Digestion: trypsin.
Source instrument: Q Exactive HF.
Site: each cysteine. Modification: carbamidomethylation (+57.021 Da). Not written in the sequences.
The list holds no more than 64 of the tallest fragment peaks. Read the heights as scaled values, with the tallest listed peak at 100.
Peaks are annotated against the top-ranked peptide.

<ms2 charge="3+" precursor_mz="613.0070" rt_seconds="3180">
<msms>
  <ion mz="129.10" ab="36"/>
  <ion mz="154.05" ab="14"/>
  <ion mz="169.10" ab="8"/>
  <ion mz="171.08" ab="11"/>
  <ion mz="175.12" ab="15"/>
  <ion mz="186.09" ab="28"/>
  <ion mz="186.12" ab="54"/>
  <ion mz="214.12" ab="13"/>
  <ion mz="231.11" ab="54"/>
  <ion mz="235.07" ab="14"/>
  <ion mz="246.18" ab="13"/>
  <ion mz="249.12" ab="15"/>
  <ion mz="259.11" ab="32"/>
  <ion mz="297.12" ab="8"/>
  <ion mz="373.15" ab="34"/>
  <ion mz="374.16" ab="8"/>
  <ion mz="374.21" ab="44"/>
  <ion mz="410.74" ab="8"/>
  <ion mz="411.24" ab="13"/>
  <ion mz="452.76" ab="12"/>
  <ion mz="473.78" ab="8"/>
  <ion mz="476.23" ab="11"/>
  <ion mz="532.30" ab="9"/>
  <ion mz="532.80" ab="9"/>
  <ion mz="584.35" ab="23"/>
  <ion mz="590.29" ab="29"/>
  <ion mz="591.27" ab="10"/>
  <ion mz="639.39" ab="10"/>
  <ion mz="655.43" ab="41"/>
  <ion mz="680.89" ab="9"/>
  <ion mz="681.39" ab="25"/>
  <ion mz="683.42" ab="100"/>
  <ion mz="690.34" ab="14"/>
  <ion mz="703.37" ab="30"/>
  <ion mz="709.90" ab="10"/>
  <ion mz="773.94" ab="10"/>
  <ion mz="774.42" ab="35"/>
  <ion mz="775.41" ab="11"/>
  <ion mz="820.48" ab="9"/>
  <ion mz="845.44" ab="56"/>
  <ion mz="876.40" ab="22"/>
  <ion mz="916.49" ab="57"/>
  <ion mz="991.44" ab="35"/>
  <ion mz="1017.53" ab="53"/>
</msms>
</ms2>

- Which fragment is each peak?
  b7 (683.42) | y9 (916.49) | y8 (845.44) | y10 (1017.53) | y3 (374.21) | a7 (655.43) | y7 (774.42) | y6 (703.37) | y5 (590.29) | b6 (584.35) | y1 (175.12) | int. AAA (214.12) | b9-NH3^2 (452.76) | b11^2+i (532.80) | b11^2 (532.30) | b8 (820.48) | b8^2 (410.74)

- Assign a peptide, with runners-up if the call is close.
  GRVVATVHTAAALTDAQR
ID confidence: almost certain, 99%

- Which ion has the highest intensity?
  The m/z 683.42 peak is b7, meaning the first 7 residues (GRVVATV), charge 1+.

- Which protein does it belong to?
  F0F1 ATP synthase subunit delta (NMQ05_10735, A0ACD4B1X2, Microbacterium maritypicum), residues 191 to 208 (not unique: other genes encoding it, 1).